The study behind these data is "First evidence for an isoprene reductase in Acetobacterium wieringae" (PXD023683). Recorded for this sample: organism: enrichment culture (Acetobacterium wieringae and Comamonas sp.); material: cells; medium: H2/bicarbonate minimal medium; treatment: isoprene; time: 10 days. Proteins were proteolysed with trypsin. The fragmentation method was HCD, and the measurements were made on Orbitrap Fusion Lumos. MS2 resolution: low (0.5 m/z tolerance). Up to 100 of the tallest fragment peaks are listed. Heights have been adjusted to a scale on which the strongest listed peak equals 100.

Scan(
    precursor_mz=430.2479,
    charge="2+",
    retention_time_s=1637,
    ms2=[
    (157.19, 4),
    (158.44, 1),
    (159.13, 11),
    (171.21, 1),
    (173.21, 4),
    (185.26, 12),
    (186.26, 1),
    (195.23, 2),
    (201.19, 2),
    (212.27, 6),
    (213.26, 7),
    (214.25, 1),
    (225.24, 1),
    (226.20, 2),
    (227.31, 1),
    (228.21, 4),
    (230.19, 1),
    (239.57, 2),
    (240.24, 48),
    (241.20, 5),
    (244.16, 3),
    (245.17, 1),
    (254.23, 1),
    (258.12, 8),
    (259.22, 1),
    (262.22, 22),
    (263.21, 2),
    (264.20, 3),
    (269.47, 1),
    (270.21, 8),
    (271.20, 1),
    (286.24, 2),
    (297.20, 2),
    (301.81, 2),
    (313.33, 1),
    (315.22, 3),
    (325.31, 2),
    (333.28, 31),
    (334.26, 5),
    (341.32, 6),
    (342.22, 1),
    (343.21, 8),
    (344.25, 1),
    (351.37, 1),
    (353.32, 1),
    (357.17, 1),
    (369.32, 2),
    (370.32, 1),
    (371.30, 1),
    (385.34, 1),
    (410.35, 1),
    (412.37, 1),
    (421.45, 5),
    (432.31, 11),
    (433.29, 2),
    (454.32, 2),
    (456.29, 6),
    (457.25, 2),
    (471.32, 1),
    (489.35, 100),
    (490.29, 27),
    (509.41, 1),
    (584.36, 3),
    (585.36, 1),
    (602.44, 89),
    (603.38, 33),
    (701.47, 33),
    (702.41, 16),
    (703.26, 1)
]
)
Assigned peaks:
262.22 → y2
333.28 → y3
432.31 → y4
489.35 → y5
602.44 → y6
701.47 → y7
159.13 → b2
258.12 → b3
244.16 → y2-H2O
315.22 → y3-H2O
584.36 → y6-H2O
240.24 → b3-H2O
421.45 → p-H2O^2
433.29 → y4 isotope
490.29 → y5 isotope
603.38 → y6 isotope
702.41 → y7 isotope
Candidate sequences: {"GTVLGVADK": 0.99}
Mods: none
Calculated mass: 858.4811 Da
Precursor mass error: +0.2 ppm
Share of listed intensity explained: 77%
Bonds covered: 6 of 8
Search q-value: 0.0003